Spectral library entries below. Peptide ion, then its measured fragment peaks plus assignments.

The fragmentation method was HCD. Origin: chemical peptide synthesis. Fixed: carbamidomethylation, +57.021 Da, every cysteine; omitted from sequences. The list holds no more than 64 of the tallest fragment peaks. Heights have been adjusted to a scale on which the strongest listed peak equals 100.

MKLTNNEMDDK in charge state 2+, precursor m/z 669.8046
104.052;6% "Imm-M"
129.102;68% "y1-H2O+"
129.113;4%
130.085;4% "y1-NH3+"
147.111;13% "y1+"
167.899;3%
192.738;4%
215.119;6%
219.989;4%
243.114;4% "b2-NH3+"
249.155;5%
260.111;3%
260.142;42% "b2+"
262.139;38% "y2+"
270.179;7%
272.169;6%
298.619;3%
311.289;3%
316.962;3%
355.213;7% "b3-H2O+"
373.226;22% "b3+"
377.164;6% "y3+"
446.990;4%
474.267;4% "b4+"
508.205;8% "y4+"
509.220;3%
531.243;3%
540.242;4% "y9++"
546.706;6%
563.060;3%
583.234;4%
588.326;3% "b5+"
604.285;33% "y10++"
607.278;3%
610.272;4%
628.275;4%
636.293;7%
636.782;5%
637.292;25%
643.301;4%
647.765;5%
648.277;5%
652.281;5%
654.778;10%
660.293;11%
660.797;40% "p-H2O++"
751.293;8% "y6+"
831.404;4% "b7+"
855.727;4%
865.336;13% "y7+"
911.448;3%
933.371;4%
957.085;4%
966.165;5%
966.383;58% "y8+"
1060.459;4%
1061.466;10% "y9-H2O+"
1077.471;26% "b9+"
1079.464;100% "y9+"
1192.507;10% "b10+"
1198.233;3%
1207.552;6% "y10+"
1210.495;4%
1218.523;4%
Estimated confidence: high